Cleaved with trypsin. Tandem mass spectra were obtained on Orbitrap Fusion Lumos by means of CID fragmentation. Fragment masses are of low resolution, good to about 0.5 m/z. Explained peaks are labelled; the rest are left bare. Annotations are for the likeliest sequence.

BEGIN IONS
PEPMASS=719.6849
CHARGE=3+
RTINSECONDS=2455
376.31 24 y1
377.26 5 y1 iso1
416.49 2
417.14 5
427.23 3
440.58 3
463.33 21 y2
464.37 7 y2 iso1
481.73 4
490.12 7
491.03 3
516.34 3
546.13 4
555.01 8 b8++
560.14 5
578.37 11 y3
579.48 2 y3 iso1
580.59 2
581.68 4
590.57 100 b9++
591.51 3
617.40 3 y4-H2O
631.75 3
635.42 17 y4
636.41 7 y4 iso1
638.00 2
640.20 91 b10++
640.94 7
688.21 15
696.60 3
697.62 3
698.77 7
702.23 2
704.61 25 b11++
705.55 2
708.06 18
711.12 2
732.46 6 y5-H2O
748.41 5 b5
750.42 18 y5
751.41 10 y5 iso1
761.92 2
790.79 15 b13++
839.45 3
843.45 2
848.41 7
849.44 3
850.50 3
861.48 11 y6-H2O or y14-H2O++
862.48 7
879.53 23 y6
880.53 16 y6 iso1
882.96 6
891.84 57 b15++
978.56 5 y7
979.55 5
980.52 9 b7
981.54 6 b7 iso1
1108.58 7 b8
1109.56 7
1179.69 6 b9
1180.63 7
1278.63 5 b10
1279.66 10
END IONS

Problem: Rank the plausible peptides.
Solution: (tmt)-STSNETMQAVEDGDSK(tmt) (near certain)

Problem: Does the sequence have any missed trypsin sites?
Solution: There are none.

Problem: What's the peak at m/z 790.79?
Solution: That's b13++ at m/z 790.79, in other words the first 13 residues (STSNETMQAVEDG), charge 2+.